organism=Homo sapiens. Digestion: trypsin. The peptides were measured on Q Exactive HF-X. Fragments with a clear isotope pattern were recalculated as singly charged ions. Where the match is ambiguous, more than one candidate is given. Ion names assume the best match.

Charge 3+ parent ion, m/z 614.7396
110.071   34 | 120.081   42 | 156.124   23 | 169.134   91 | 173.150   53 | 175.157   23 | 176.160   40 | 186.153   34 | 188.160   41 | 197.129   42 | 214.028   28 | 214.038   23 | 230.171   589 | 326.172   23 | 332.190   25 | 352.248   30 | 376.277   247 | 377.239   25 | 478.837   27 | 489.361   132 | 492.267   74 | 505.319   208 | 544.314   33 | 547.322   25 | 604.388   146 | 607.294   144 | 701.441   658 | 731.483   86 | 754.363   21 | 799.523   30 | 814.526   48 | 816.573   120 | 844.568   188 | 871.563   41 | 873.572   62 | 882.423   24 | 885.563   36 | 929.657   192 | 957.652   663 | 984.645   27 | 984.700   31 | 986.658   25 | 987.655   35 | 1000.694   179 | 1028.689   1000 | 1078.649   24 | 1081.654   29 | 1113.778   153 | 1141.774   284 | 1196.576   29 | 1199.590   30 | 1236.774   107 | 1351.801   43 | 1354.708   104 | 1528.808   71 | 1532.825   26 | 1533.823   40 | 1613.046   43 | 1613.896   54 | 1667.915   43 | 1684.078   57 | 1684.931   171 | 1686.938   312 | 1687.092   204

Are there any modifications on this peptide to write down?
Yes. To report: a TMT 6/10/11-plex tag on the N-terminus, a TMT 6/10/11-plex tag on K3 and a TMT 6/10/11-plex tag on K11.

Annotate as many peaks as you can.
1028.689 is b6, 957.652 is b5, 701.441 is y4, 230.171 is whole tag, 1141.774 is b7, 376.277 is y1, 505.319 is y2, 929.657 is a5, 844.568 is b4, 1000.694 is a6, 1113.778 is a7, 604.388 is y3, 816.573 is a4, 169.134 is PV-CO internal, 731.483 is b3, 814.526 is y5, 197.129 is PV internal, 885.563 is y6, 326.172 is PVE internal

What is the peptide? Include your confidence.
1. [+229.1629]-SGK[+229.1629]LLAIPVEK[+229.1629] (prob. 99%)